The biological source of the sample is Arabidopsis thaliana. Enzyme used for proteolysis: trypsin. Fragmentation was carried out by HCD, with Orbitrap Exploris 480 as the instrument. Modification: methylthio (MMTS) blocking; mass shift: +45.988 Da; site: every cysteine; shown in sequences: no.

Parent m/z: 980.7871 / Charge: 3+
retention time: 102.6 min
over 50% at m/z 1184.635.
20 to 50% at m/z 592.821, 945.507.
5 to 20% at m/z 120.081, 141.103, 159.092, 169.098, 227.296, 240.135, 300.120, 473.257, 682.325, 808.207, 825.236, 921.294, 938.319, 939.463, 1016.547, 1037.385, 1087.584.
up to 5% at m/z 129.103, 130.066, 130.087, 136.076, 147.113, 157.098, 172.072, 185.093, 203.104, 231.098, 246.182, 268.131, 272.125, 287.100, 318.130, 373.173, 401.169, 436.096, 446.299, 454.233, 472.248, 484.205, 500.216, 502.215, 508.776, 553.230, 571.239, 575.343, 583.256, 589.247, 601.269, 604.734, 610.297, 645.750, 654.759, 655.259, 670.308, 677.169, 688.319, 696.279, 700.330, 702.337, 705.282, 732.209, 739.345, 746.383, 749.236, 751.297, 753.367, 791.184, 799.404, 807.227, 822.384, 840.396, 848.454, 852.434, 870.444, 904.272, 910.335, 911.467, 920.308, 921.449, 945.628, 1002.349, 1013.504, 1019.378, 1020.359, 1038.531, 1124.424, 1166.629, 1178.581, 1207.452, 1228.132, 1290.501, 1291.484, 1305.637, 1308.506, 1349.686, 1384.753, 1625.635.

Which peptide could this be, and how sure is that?
NGDCSNGMIVSTTTESIPAAPSWETVVK
Estimated confidence: very high, 99%
Lower-ranked matches: none in contention

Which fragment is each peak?
1184.635 y11, 945.507 y8, 592.821 y11²⁺, 169.098 PA internal, 1016.547 y9, 240.135 PAA internal, 300.120 TES-H2O internal, 1037.385 b10, 938.319 b9, 159.092 imm(W), 808.207 b8-NH3, 141.103 PA-CO internal, 921.294 b9-NH3, 825.236 b8, 473.257 y8²⁺, 1087.584 y10, 172.072 b2, 500.216 PSWE internal, 287.100 b3, 446.299 y4, 1625.635 b16-H2O, 1020.359 b10-NH3, 700.330 PSWETV internal, 677.169 b7-NH3, 1166.629 y11-H2O, 1124.424 b11, 147.113 y1, 129.103 y1-H2O, 920.308 b9-H2O, 575.343 y5, 231.098 TE internal, 1384.753 y13, 807.227 b8-H2O, 1308.506 b13-H2O, 203.104 TT internal, 1019.378 b10-H2O, 610.297 PAAPSW internal, 508.776 y9²⁺, 185.093 PS internal, 848.454 y7, 246.182 y2, 1207.452 b12-H2O, 157.098 PS-CO internal, 130.087 y1-NH3, 436.096 b4, 318.130 TES internal